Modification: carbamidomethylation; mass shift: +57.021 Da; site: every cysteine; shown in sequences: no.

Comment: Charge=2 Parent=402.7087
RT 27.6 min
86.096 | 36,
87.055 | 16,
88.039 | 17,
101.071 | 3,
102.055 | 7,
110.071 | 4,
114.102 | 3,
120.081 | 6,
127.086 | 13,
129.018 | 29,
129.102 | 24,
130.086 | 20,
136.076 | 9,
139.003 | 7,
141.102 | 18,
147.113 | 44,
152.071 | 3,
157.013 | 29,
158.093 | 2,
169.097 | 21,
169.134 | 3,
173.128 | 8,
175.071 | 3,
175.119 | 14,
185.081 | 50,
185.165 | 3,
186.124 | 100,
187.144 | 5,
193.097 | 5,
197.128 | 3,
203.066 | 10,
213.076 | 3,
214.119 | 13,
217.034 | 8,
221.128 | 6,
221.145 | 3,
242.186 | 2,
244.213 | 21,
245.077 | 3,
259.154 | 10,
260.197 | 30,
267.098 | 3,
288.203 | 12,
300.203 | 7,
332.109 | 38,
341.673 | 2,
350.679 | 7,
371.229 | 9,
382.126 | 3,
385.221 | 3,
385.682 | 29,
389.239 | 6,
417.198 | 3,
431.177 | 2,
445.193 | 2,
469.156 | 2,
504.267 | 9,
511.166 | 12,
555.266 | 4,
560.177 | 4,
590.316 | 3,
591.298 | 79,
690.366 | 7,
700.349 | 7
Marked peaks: 147.113 = y1 +K; 260.197 = y2 +I; 389.239 = y3 +E; 504.267 = y4 +D; 591.298 = y5 +S; 690.366 = y6 +V; 214.119 = b2 +NV; 129.102 = y1-H2O; 130.086 = y1-NH3; 242.186 = y2-H2O; 371.229 = y3-H2O; 87.055 = a1; 186.124 = a2; 175.071 = internal-SD-CO; 203.066 = internal-SD; 245.077 = internal-DE; 332.109 = internal-SDE; 431.177 = internal-VSDE; 445.193 = internal-SDEI; 86.096 = L/I immonium; 88.039 = D immonium; 102.055 = E immonium
Proposed sequence: NVSDEIK, very high
Mods: none; Precursor error: +0.4 ppm; Intensity explained: 55%; Bonds covered: 6 of 6; Protein's organism: Entamoeba histolytica

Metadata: The sample was sourced from Entamoeba histolytica HM-1:IMSS. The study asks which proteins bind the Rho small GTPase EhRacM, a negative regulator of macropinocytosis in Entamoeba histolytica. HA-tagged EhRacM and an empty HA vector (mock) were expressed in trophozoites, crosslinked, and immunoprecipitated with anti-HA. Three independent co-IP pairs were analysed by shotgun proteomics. The sample: strain: HM-1:IMSS; material: trophozoites; genotype: empty vector (pEhEx-HA mock); treatment: DSP crosslinking; medium: BIS medium; extract: anti-HA co-immunoprecipitation eluate. The digestion used trypsin. What were the spectra measured on? Orbitrap Fusion Lumos.